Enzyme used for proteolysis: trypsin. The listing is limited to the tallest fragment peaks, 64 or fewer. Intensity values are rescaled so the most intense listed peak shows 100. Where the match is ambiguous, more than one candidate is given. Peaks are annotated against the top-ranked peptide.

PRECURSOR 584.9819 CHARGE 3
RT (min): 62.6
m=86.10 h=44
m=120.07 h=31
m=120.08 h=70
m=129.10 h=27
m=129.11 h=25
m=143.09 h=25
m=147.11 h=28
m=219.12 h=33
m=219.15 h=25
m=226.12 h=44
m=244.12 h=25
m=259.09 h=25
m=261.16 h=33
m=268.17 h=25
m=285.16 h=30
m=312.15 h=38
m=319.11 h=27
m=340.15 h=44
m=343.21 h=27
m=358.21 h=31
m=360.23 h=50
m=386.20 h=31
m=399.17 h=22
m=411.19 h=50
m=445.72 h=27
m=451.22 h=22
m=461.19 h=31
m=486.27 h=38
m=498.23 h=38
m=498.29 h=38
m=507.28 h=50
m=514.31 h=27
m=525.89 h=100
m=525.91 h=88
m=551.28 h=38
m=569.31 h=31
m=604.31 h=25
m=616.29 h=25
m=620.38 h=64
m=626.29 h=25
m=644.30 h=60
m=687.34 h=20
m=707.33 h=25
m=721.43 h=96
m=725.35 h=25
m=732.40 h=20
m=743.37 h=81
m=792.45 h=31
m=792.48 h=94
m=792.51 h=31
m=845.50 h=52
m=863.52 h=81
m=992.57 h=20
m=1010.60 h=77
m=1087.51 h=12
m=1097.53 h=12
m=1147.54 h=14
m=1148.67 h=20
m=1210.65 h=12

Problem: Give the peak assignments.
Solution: y(2) +NK at 261.16, y(3) +V at 360.23, y(4) +F at 507.28, y(5) +I at 620.38, y(6) +T at 721.43, y(7) +A at 792.45, b(2) +EE at 259.09, b(7) at 644.30, b(8) +V at 743.37, y(8)-H2O at 845.50, y(9)-H2O at 992.57, y(11)-H2O at 1148.67, b(3)-H2O at 340.15, b(4)-H2O at 411.19, b(7)-H2O at 626.29, b(8)-H2O at 725.35, a(7) at 616.29, imm L/I at 86.10, imm F at 120.08

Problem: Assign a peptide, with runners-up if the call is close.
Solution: EEVASAGVFAATIFVNK [99%]

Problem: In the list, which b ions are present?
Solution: b2, b7 and b8.

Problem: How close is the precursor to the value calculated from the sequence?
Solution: +8.2 ppm, based on a calculated m/z of 584.9771.